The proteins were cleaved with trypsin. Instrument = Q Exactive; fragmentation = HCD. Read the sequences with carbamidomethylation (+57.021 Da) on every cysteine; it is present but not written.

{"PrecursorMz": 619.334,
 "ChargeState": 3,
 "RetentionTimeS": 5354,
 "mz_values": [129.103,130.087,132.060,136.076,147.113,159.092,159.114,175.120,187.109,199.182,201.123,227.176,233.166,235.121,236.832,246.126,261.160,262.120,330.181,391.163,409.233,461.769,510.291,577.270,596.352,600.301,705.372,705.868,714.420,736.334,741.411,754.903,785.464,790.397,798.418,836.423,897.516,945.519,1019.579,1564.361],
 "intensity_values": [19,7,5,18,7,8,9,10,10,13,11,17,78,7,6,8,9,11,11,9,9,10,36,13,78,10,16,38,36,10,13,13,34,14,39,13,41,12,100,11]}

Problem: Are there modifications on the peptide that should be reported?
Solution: No modifications to list.

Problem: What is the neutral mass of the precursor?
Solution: The expression (m/z − 1.00728) × 3 evaluates to 1854.980 Da.

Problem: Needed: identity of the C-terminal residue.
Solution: Arginine (R)

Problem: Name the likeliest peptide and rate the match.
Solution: FLSVFNEPHAGVIQAAR
Confidence: 99%
Other contenders: none

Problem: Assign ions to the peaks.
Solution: internal SV-CO (159.114) | y1 (175.120) | internal SV (187.109) | internal LS (201.123) | a2 (233.166) | internal PH (235.121) | b2 (261.160) | internal FN (262.120) | b3-H2O (330.181) | internal FNE (391.163) | y9++ (461.769) | y10++ (510.291) | b11++ (600.301) | y13++ (705.372) | y7 (714.420) | y14++ (754.903) | y8 (785.464) | y15++ (798.418) | y10 (1019.579)

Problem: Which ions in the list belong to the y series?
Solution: y1, y7, y8, y9, y10, y13, y14 and y15.

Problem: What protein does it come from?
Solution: DNA fragmentation factor subunit beta (Dffb, O54788), residues 91 to 107.

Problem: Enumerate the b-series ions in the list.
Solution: b2 and b11.

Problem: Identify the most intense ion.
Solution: What appears at m/z 1019.579 is y10, namely the last 10 residues (PHAGVIQAAR), charge 1+.